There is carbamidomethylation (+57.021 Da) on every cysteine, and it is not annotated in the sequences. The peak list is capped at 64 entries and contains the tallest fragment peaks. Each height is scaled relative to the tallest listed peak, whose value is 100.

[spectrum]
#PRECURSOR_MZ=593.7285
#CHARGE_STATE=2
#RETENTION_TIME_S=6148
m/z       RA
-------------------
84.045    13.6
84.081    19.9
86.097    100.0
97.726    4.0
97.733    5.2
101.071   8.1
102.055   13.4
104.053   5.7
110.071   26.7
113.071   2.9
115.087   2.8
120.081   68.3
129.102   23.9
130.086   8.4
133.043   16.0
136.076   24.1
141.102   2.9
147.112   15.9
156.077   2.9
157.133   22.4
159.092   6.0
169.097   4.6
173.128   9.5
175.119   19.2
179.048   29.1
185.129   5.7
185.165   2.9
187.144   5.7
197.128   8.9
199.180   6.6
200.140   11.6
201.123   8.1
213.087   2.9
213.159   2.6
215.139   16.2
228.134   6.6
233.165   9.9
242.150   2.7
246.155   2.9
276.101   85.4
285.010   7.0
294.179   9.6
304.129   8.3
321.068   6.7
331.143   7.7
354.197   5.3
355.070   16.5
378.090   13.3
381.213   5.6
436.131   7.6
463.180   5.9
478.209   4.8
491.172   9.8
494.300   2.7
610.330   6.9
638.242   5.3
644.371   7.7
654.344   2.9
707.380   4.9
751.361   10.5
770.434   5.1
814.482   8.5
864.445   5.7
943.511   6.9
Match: CCGLFICPC (confidence 99%)
Chemical formula: C48H75N13O14S4; Precursor error: -1.2 ppm; Share of listed intensity explained: 44%; Backbone bonds with an ion: 7 of 8; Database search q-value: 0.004; From protein: Isoform 2 of Synaptosomal-associated protein 25 (Snap25, P60879-2); Protein positions: 84-92; Measured neutral mass: 1185.442 Da; Cleavage: one end was not made by the enzyme; Residues the ladder does not order: none
Peak assignments:
86.10	immonium L/I
276.10	y2
120.08	immonium F
179.05	y1
133.04	a1
378.09	b3
491.17	b4
331.14	int(CGL)
436.13	y3
321.07	b2
463.18	a4
638.24	b5
478.21	int(CGLF)

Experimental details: The sample under study is from Mus musculus. Sample details: material: whole brain; genotype: microglia-specific Grb2 knockout (Cx3cr1-Cre Grb2 fl/fl); health: hydrocephalus. For digestion, trypsin was used. Instrument: Q Exactive Plus (fragmentation by HCD).